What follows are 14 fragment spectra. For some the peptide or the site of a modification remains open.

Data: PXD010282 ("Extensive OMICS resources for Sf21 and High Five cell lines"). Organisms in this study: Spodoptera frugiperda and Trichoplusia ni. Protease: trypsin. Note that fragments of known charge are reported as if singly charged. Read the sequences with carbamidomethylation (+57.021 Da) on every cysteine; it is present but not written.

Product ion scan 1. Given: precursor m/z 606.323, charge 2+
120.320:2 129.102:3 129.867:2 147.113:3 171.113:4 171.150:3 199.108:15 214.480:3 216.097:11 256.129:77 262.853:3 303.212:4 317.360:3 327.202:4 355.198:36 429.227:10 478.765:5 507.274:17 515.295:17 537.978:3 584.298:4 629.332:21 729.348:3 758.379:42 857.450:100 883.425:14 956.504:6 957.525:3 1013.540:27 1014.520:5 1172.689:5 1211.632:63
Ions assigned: y1-H2O = 129.10; y1 = 147.11; a2 = 171.11; b2 = 199.11; b3 = 256.13; y2 = 303.21; a4 = 327.20; b4 = 355.20; y7^2 = 429.23; y8^2 = 478.77; y9^2 = 507.27; y4 = 515.30; y5 = 629.33; y6 = 758.38; y7 = 857.45; y9 = 1013.54; parent = 1211.63
Top candidate: [+27.9949]-AVGVVENPDRK
How sure: probable
Competing matches: none in contention

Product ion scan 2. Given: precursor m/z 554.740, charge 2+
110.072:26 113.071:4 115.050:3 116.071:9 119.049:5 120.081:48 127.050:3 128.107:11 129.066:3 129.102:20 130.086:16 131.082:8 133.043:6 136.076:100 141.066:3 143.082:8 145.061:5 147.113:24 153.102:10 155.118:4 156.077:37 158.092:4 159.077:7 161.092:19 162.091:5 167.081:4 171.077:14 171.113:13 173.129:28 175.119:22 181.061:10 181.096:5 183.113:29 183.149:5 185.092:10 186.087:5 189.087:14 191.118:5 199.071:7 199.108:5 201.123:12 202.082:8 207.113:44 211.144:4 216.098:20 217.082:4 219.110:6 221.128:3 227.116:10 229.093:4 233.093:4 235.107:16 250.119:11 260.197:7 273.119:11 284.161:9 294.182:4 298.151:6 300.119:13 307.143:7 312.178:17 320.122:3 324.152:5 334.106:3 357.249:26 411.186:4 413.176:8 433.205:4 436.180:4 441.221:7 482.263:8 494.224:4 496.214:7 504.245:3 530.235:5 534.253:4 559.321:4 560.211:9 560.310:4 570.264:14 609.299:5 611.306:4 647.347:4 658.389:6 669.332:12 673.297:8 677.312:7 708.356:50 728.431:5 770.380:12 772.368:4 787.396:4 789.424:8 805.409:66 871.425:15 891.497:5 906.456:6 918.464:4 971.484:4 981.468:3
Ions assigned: imm(H) = 110.07; a2 = 131.08; imm(Y) = 136.08; b2-H2O = 141.07; y1 = 156.08; b2 = 159.08; y2 = 227.12; b3 = 273.12; y3 = 298.15; int M[+15.9949]DA = 334.11; y4 = 413.18; b4 = 436.18; y5-CH4SO = 496.21; y5 = 560.21; y6-CH4SO = 609.30; y6 = 673.30
Top candidate: ASNYLM[+15.9949]DAAH
How sure: probable
Competing matches: none in contention

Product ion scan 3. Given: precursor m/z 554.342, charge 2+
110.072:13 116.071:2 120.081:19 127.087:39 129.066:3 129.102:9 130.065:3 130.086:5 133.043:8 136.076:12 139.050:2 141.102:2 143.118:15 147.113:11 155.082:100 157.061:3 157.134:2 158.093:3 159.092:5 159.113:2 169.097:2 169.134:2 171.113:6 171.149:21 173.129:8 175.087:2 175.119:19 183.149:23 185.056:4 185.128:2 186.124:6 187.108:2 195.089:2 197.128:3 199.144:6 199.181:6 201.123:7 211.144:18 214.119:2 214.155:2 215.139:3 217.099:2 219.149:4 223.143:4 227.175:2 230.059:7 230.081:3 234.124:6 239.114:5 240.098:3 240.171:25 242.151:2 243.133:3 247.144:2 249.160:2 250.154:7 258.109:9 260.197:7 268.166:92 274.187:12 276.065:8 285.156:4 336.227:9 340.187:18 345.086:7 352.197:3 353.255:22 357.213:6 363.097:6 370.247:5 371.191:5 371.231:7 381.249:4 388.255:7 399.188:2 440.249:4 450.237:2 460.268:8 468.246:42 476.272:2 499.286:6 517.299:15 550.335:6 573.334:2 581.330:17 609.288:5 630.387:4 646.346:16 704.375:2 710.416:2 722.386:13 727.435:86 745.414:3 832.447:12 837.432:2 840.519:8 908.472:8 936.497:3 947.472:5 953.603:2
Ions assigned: a2 = 127.09; y1-H2O = 129.10; y1-NH3 = 130.09; y1 = 147.11; b2 = 155.08; int PL-CO = 183.15; int LI-CO = 199.18; int PL = 211.14; int QI-CO = 214.16; int IE-CO = 215.14; int LI = 227.18; int EQ-H2O = 240.10; a3 = 240.17; int QI = 242.15; int IE = 243.13; b3-H2O = 250.15; int EQ = 258.11; y2 = 260.20; b3 = 268.17; int PIE = 340.19; a4 = 353.26; y3-H2O = 370.25; int IEQ = 371.19; y3-NH3 = 371.23; b4 = 381.25; y3 = 388.26; int PIEQ = 468.25; y4-H2O = 499.29; y4 = 517.30; int PIEQI = 581.33; y5 = 630.39; y6 = 727.44; y7 = 840.52; y8 = 953.60
Top candidate: GPLIPIEQIK
How sure: confident
Competing matches: none in contention

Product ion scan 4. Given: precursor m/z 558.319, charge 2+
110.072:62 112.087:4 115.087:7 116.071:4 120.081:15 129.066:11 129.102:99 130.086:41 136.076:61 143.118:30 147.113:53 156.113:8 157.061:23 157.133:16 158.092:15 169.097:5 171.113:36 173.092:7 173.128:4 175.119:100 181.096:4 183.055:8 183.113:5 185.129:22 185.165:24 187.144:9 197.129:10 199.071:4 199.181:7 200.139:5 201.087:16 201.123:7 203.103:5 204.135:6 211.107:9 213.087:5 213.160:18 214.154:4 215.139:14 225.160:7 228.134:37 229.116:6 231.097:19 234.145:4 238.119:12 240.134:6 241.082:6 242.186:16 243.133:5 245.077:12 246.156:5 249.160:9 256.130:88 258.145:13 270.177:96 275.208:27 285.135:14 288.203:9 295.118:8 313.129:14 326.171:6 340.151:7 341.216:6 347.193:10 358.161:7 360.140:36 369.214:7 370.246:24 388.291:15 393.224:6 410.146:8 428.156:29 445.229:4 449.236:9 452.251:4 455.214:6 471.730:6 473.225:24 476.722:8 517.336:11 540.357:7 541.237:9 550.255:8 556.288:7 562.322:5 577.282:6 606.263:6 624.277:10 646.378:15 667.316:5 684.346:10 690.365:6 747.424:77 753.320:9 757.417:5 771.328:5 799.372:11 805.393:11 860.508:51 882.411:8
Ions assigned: a1 = 129.07; y1-H2O = 129.10; y1-NH3 = 130.09; y1 = 147.11; b1 = 157.06; a2 = 228.13; b2-H2O = 238.12; b2 = 256.13; y2 = 275.21; a3 = 341.22; int TEE = 360.14; b3 = 369.21; y3 = 388.29; b4-H2O = 452.25; int ITEE = 473.23; y4 = 517.34; y5 = 646.38; y6 = 747.42; y7 = 860.51
Top candidate: [+27.9949]-QVITEELKK
How sure: probable
Competing matches: none in contention

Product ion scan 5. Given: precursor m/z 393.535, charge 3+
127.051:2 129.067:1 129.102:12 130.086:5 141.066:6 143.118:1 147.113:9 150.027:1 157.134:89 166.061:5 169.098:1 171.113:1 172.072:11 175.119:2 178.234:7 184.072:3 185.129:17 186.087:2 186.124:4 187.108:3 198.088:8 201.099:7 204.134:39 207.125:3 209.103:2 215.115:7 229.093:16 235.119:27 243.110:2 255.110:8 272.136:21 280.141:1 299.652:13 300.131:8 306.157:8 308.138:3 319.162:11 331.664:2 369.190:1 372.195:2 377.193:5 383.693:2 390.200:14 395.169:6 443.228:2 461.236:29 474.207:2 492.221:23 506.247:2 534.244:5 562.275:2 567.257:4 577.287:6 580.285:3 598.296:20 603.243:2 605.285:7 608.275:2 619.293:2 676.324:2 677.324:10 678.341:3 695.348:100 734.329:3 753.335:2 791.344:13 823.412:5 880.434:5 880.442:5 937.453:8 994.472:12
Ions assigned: int GA = 129.07; y1-H2O = 129.10; y1-NH3 = 130.09; int LG-CO = 143.12; y1 = 147.11; a2 = 157.13; int AP = 169.10; int LG = 171.11; int GGG = 172.07; b2 = 185.13; int GGA = 186.09; y2-H2O = 186.12; y2-NH3 = 187.11; y2 = 204.13; int PH-CO = 207.13; int HA = 209.10; int GGGG = 229.09; int PH = 235.12; int GGGA = 243.11; int HAA = 280.14; y6^2 = 299.65; int APH = 306.16; y3 = 319.16; int APHA = 377.19; y8^2 = 383.69; y4 = 390.20; int HAAN[+0.9840] = 395.17; y5 = 461.24; int PHAAN[+0.9840] = 492.22; y6 = 598.30; y7 = 695.35; y9 = 823.41; y10 = 880.43; y11 = 937.45; y12 = 994.47
Top candidate: ALGGGGAPHAAN[+0.9840]GK
How sure: confident
Competing matches: none in contention

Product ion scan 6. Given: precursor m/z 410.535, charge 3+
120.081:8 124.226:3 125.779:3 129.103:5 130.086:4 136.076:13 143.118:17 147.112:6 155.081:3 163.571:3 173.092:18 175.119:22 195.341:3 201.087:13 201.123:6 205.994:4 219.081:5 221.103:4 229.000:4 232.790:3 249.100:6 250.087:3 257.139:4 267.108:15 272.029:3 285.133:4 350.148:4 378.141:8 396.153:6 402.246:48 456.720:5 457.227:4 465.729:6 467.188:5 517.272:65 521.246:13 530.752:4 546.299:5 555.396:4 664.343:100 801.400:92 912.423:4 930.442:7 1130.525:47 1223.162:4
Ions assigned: imm(F) = 120.08; a2 = 143.12; int AE-CO = 173.09; y1 = 175.12; int AE = 201.09; int EH-H2O = 249.10; int HF-CO = 257.14; int EH = 267.11; int HF = 285.13; int EEH-H2O = 378.14; int EEH = 396.15; y3 = 402.25; y7-H2O^2 = 456.72; y7^2 = 465.73; int AEEH = 467.19; y4 = 517.27; y8-H2O^2 = 521.25; y5 = 664.34; y6 = 801.40; y7-H2O = 912.42; y7 = 930.44; y9 = 1130.53
Top candidate: VAEEHFN[+0.9840]NLR
How sure: confident
Competing matches: none in contention

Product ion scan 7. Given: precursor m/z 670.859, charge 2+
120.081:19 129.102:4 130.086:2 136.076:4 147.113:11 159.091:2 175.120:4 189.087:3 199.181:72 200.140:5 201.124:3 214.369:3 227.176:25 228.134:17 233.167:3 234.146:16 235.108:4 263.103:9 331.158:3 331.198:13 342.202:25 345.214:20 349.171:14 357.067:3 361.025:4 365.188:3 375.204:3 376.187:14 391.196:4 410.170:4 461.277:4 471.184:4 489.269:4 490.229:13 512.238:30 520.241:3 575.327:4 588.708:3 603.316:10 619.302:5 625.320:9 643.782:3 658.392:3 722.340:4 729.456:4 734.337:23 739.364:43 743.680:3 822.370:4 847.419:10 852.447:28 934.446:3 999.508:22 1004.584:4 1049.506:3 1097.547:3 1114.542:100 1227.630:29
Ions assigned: imm(F) = 120.08; y1-H2O = 129.10; y1-NH3 = 130.09; imm(Y) = 136.08; y1 = 147.11; a2 = 199.18; int IN-CO = 200.14; b2 = 227.18; int IN = 228.13; y2 = 234.15; int DF-CO = 235.11; int DF = 263.10; y3-H2O = 331.16; b3 = 342.20; y3 = 349.17; int FIN = 375.20; int LDF = 376.19; int NIY = 391.20; a4 = 461.28; b4 = 489.27; int DFIN = 490.23; y4 = 512.24; y5 = 625.32; y6-NH3 = 722.34; y6 = 739.36; y7 = 852.45; y8 = 999.51; y9 = 1114.54; y10 = 1227.63
Top candidate: ILDFINIYN[+0.9840]SK
How sure: confident
Competing matches: none in contention

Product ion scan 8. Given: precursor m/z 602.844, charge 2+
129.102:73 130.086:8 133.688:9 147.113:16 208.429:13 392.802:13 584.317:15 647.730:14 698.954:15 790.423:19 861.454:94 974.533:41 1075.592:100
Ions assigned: y1-H2O = 129.10; y1-NH3 = 130.09; y1 = 147.11; y7 = 790.42; y8 = 861.45; y9 = 974.53; y10 = 1075.59
Top candidate: KTIAAMQEALK isolated at M+1
How sure: confident
Competing matches: none in contention

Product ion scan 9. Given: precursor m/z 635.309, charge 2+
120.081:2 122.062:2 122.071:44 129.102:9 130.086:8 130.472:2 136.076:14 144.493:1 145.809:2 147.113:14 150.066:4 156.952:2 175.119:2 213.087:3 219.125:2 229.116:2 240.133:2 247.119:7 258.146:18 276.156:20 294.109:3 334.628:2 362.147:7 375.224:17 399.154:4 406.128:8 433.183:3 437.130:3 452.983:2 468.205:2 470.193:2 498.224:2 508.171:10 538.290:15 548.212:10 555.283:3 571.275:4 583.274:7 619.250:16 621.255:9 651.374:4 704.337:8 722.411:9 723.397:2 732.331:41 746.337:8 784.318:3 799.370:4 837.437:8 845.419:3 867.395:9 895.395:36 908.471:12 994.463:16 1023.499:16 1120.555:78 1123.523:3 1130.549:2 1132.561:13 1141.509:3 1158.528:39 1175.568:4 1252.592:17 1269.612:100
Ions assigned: y1-H2O = 129.10; y1-NH3 = 130.09; imm(Y) = 136.08; y1 = 147.11; y2-H2O = 258.15; y2 = 276.16; y3 = 375.22; int PDAD = 399.15; y4 = 538.29; b6 = 619.25; y5 = 651.37; a7 = 704.34; b7 = 732.33; b8 = 895.40; b9 = 994.46; b10 = 1123.52; y10 = 1132.56; parent = 1269.61
Top candidate: HPDADT[-18.0106]LYVEK
How sure: unlikely
Competing matches: HPD[-18.0106]ADTLYVEK [unlikely]; HPDAD[-18.0106]TLYVEK [unlikely]

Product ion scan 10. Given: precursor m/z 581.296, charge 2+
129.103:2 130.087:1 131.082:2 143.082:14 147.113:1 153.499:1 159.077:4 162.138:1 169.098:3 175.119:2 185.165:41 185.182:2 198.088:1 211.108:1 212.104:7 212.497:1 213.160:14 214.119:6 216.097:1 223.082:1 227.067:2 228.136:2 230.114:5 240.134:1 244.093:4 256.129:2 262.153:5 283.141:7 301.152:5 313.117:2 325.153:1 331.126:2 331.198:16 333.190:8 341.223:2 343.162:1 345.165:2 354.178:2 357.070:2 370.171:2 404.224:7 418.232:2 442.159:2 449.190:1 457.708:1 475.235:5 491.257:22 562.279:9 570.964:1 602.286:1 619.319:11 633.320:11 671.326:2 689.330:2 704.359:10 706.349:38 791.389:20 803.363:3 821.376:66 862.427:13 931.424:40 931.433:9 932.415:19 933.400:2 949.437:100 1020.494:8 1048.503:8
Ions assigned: int SA-CO = 131.08; int AA = 143.08; int SA = 159.08; y1 = 175.12; a2 = 185.17; int SQ-H2O = 198.09; int SAA-H2O = 212.10; b2 = 213.16; int SQ = 216.10; int VQ = 228.14; int SAA = 230.11; int QN[+0.9840] = 244.09; y2 = 262.15; y6-H2O^2 = 301.15; int QN[+0.9840]S-H2O = 313.12; int QN[+0.9840]S = 331.13; y3 = 333.19; b3 = 341.22; int VQN[+0.9840] = 343.16; y7-NH3^2 = 345.17; y4 = 404.22; y5 = 491.26; y6-NH3 = 602.29; y6 = 619.32; b6 = 671.33; y7-NH3 = 689.33; y7 = 706.35; y8-H2O = 803.36; y8 = 821.38; y9-H2O = 931.42; y9-NH3 = 932.42; y9 = 949.44; y10 = 1048.50
Top candidate: LVQN[+0.9840]SQSAASR
How sure: confident
Competing matches: none in contention

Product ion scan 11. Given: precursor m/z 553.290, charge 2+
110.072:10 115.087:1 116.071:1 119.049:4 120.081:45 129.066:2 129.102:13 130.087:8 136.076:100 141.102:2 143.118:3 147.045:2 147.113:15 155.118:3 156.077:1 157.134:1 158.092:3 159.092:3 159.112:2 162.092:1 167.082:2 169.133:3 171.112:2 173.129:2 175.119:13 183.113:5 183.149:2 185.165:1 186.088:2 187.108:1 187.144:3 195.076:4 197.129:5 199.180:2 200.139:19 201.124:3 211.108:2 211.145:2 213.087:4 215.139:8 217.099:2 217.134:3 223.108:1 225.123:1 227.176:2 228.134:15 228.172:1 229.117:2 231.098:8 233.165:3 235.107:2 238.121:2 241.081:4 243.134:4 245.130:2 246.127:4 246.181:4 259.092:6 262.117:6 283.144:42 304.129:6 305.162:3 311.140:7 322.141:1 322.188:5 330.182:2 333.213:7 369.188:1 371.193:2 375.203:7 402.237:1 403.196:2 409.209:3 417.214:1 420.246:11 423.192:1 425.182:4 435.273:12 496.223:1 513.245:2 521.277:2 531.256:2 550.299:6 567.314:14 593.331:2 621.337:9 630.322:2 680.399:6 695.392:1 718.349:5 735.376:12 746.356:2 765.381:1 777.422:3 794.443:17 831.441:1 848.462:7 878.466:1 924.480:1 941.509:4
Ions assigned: imm(F) = 120.08; y1-H2O = 129.10; y1-NH3 = 130.09; imm(Y) = 136.08; y1 = 147.11; int SV-CO = 159.11; int SV = 187.11; int NI-CO = 200.14; int FS-H2O = 217.10; int NI = 228.13; y2-H2O = 228.17; int FS = 235.11; y2 = 246.18; int FN = 262.12; a2 = 283.14; int FSS-H2O = 304.13; b2 = 311.14; int FSS = 322.14; y3 = 333.21; int FNI = 375.20; y4-H2O = 402.24; y4 = 420.25; b3 = 425.18; y5 = 567.31; y6 = 680.40; y7-NH3 = 777.42; y7 = 794.44; y8-NH3 = 924.48; y8 = 941.51
Top candidate: YFNIFSSVK isolated at M+1
How sure: confident
Competing matches: none in contention

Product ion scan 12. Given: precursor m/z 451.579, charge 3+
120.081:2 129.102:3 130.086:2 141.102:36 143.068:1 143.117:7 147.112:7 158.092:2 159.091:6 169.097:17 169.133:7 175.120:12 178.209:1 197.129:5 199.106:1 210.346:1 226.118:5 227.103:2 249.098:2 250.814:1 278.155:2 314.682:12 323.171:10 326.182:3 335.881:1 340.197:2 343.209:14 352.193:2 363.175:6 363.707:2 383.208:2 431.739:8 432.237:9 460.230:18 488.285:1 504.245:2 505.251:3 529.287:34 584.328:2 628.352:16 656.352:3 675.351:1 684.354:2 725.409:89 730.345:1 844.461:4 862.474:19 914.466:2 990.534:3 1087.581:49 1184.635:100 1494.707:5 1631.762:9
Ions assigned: a2 = 141.10; y1-NH3 = 158.09; imm(W) = 159.09; b2 = 169.10; int PV-CO = 169.13; y1 = 175.12; int PV = 197.13; int PQ = 226.12; y5^2 = 314.68; int PPQ = 323.17; y3-NH3 = 326.18; y3 = 343.21; int PQH = 363.18; int PVW = 383.21; y7^2 = 431.74; y7^2 isotope = 432.24; int PPQH = 460.23; y4 = 529.29; y5 = 628.35; int PPQHPV = 656.35; y6 = 725.41; y7 = 862.47; y8 = 990.53; y9 = 1087.58; y10 = 1184.64
Top candidate: PAPPQHPVWPAR
How sure: confident
Competing matches: none in contention

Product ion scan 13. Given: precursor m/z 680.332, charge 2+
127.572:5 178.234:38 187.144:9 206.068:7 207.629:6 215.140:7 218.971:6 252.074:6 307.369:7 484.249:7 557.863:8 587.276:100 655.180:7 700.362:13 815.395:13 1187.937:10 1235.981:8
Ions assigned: a2 = 187.14; b2 = 215.14; y5 = 587.28; y6 = 700.36; y7 = 815.40
Top candidate: LTSNQDLPNNDK isolated at M+1
How sure: probable
Competing matches: none in contention

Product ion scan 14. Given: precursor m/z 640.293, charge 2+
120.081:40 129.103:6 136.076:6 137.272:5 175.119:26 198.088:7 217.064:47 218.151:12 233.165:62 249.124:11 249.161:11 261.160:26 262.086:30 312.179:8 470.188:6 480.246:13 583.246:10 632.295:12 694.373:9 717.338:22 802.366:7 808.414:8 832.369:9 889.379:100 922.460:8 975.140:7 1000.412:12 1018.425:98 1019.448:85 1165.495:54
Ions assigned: imm(F) = 120.08; y1 = 175.12; a2 = 233.17; b2 = 261.16; y2 = 312.18; y9^2 = 583.25; y5 = 717.34; y6 = 832.37; y7 = 889.38; y8-H2O = 1000.41; y8 = 1018.43; y9 = 1165.50
Top candidate: IFEGDEEFHR isolated at M+1
How sure: confident
Competing matches: none in contention